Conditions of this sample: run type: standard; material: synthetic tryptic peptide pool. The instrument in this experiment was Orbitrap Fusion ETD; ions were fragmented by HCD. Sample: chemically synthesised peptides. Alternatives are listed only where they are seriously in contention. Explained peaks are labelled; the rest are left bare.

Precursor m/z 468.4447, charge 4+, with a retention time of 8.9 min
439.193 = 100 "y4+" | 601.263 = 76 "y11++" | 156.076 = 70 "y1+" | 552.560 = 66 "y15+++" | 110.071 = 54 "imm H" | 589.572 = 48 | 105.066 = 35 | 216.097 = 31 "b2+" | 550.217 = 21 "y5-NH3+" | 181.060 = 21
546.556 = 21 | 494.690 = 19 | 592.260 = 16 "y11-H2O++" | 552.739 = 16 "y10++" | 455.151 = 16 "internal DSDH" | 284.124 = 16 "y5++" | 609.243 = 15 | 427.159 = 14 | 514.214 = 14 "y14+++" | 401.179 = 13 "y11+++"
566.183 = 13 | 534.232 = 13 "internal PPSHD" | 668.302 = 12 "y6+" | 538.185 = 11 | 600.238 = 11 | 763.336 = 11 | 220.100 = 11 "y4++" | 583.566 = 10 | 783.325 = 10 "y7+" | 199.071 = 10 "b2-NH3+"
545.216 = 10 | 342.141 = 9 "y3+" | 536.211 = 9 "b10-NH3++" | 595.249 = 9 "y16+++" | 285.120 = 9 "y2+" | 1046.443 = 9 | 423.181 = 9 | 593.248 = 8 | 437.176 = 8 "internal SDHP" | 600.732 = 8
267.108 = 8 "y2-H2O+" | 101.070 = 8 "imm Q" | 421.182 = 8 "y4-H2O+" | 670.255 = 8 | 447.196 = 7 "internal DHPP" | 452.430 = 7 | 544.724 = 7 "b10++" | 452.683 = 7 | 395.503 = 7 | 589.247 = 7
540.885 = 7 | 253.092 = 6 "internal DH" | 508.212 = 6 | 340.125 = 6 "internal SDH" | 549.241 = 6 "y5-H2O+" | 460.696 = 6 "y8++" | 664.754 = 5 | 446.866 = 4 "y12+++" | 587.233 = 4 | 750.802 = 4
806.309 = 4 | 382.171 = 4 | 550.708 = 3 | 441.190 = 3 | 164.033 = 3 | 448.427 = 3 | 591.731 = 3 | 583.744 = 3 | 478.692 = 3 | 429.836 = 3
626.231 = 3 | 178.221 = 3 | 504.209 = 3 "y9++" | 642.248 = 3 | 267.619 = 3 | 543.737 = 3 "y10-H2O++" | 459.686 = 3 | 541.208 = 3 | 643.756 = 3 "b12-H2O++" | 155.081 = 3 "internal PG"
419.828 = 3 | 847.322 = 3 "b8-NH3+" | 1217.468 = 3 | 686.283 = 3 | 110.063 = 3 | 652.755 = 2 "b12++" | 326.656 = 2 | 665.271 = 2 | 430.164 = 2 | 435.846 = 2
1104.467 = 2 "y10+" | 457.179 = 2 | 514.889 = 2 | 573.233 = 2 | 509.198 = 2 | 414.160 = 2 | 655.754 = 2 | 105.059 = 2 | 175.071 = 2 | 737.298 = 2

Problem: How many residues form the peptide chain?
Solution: The peptide has 17 residues.

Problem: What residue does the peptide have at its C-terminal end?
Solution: Histidine, symbol H.

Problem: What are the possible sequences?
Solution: SQDSDHPPSHDTQPGEH, 99%

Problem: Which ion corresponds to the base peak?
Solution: The peak at m/z 439.193 comes from y4+, that is, the last 4 residues (PGEH), charge 1+.

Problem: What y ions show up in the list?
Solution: y1, y2, y3, y4, y5, y6, y7, y8, y9, y10, y11, y12, y14, y15 and y16.

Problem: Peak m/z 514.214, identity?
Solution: m/z 514.214 is labelled y14+++, which refers to the last 14 residues (SDHPPSHDTQPGEH), charge 3+.